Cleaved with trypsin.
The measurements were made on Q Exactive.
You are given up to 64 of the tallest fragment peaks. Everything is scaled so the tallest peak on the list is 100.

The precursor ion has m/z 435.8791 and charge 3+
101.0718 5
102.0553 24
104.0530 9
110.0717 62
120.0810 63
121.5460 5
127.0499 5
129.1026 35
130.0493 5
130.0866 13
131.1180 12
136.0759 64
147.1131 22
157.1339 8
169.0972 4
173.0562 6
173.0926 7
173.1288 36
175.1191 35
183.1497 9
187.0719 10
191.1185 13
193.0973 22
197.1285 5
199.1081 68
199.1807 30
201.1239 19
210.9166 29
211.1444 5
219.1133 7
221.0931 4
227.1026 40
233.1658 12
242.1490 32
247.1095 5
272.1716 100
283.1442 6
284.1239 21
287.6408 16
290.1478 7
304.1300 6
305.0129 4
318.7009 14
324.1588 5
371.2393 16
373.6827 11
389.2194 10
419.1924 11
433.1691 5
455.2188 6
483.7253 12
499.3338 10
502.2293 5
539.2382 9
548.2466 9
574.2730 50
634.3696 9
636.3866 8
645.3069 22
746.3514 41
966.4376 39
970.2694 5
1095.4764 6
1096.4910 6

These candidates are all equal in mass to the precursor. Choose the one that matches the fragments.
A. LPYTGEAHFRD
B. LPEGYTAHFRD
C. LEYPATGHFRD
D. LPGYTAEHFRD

B, LPEGYTAHFRD. b and y ions matched: 8 for A, 13 for B, 4 for C and 7 for D.

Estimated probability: 99%
Fragment matches: {"290.1478": "y2", "219.1133": "y3++", "574.2730": "y4", "287.6408": "y4++", "645.3069": "y5", "746.3514": "y6", "373.6827": "y6++", "455.2188": "y7++", "966.4376": "y8", "483.7253": "y8++", "1095.4764": "y9", "548.2466": "y9++", "211.1444": "b2", "539.2382": "y9-H2O++", "183.1497": "a2", "284.1239": "int. PEG", "102.0553": "imm E", "110.0717": "imm H", "120.0810": "imm F", "136.0759": "imm Y"}